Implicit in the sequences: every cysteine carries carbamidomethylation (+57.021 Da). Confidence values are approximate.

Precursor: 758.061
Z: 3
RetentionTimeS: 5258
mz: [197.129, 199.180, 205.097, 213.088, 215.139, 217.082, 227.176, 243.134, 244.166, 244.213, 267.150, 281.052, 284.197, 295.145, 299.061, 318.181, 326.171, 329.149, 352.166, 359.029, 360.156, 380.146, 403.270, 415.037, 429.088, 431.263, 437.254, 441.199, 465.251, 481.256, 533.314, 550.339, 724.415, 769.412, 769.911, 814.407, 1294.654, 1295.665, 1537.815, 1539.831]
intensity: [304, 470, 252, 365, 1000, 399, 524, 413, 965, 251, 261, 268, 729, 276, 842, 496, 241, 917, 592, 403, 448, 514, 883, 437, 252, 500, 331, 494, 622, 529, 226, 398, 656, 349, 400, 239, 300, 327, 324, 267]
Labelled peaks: 244.166 -> y2 +PK, 724.415 -> y6, 1537.815 -> y13, 769.412 -> y13²⁺, 243.134 -> b2 +EL, 326.171 -> b3-H2O, 441.199 -> b4-H2O, 814.407 -> b7-H2O, 215.139 -> a2, 360.156 -> int. PDF, 380.146 -> int. TDY, 481.256 -> int. VPHF, 769.911 -> y13²⁺+i
Shortlist:
1. ELTDYIPDFLQNVPHFVPK [0.60]

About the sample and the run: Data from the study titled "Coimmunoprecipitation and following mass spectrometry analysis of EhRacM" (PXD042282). Derived from Entamoeba histolytica HM-1:IMSS. Recorded for this sample: strain: HM-1:IMSS; material: trophozoites; genotype: HA-EhRacM overexpression; treatment: DSP crosslinking; medium: BIS medium; extract: anti-HA co-immunoprecipitation eluate. The proteins were cleaved with trypsin. Spectra were acquired on Orbitrap Fusion Lumos.